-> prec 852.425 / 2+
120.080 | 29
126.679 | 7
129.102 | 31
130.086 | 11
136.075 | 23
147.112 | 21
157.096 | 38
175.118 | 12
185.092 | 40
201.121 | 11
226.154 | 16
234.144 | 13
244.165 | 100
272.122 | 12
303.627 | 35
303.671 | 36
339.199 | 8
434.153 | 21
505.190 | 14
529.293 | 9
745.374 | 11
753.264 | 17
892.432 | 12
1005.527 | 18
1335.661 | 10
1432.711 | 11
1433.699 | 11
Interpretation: SPSPSGSVLFTDEGVPK (0.99)
Mods: none
Monoisotopic mass: 1702.8414 Da
Bond coverage: 9 of 16
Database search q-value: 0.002
Neutral mass: 1702.835 Da
Cleavage: one end was not made by the enzyme
Stretches of unproven order: S1-P2, S5-V8, T11-D12, E13-V15
Assignments:
120.08	imm. F
129.10	y1-H2O+
130.09	y1-NH3+
147.11	y1+
157.10	a2+
185.09	b2+
226.15	y2-H2O+
244.17	y2+
272.12	b3+
529.29	y5+
745.37	y7+
892.43	y8+
1005.53	y9+
1335.66	y13+
1432.71	y14+

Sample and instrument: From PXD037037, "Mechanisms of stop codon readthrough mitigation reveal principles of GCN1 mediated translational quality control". Species listed for the study: Caenorhabditis elegans and Homo sapiens. Digestion was done with trypsin. Run on Q Exactive HF, fragmented with HCD.